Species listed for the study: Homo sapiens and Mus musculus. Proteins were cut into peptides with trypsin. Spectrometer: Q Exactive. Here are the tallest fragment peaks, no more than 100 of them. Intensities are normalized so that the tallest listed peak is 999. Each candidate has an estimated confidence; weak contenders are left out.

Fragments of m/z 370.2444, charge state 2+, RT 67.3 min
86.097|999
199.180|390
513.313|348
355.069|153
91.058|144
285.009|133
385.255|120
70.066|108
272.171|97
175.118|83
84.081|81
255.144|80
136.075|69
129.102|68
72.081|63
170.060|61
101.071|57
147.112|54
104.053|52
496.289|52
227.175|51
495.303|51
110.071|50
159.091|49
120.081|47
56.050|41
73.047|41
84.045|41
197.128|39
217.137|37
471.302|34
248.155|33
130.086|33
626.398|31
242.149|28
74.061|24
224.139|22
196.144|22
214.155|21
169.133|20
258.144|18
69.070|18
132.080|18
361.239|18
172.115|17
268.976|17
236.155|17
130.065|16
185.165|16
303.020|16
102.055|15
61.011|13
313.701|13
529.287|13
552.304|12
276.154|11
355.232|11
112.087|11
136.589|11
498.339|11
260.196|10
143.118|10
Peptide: LGALLPR, probability 95%
Mods: none; Error: -1.3 ppm; Matched intensity: 39%; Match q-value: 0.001; Stretches of unproven order: G2-A3
Assigned peaks: 70.066 is P immonium; 86.097 is L/I immonium; 112.087 is R-NH3 immonium; 143.118 is a2; 175.118 is y1; 214.155 is a3; 224.139 is b3-H2O; 242.149 is b3; 255.144 is y2-NH3; 272.171 is y2; 313.701 is y6 2+; 355.232 is b4; 361.239 is precursor-H2O 2+; 385.255 is y3; 498.339 is y4; 626.398 is y6